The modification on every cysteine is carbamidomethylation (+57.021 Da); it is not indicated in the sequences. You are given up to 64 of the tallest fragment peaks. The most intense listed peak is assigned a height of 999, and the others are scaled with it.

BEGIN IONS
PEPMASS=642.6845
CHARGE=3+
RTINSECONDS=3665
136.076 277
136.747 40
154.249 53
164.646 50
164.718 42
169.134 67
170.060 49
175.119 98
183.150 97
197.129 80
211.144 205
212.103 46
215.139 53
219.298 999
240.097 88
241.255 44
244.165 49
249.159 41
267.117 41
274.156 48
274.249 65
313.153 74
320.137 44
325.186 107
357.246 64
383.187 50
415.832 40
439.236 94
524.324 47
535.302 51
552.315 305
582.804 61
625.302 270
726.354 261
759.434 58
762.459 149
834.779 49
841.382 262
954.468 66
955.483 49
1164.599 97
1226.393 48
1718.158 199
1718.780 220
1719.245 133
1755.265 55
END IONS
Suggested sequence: PVQNIPLPLIDTPESHR, very high
Molecular formula: C86H140N24O26 | Calculated mass: 1925.0371 Da | Mass error: -2.8 ppm | Intensity explained: 37% | Backbone bonds with an ion: 10 of 16 | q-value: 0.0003 | Neutral mass: 1925.032 Da | Order not shown by the fragments: P1-V2, P6-L7, P8-L9, P13-H16
Matched peaks: y1 (175.119), y5 (625.302), y5²⁺ (313.153), y6 (726.354), y7 (841.382), y8 (954.468), y10 (1164.599), y10²⁺ (582.804), b2 (197.129), b3 (325.186), b4 (439.236), b5 (552.315), b7 (762.459), a2 (169.134)

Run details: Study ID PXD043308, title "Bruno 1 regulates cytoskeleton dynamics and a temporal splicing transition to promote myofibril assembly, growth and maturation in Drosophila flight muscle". The biological material was derived from Drosophila melanogaster. Sample details: material: flight muscle. Peptides were generated by digestion with trypsin. Peptides were fragmented with HCD and the spectra were recorded on Q Exactive HF.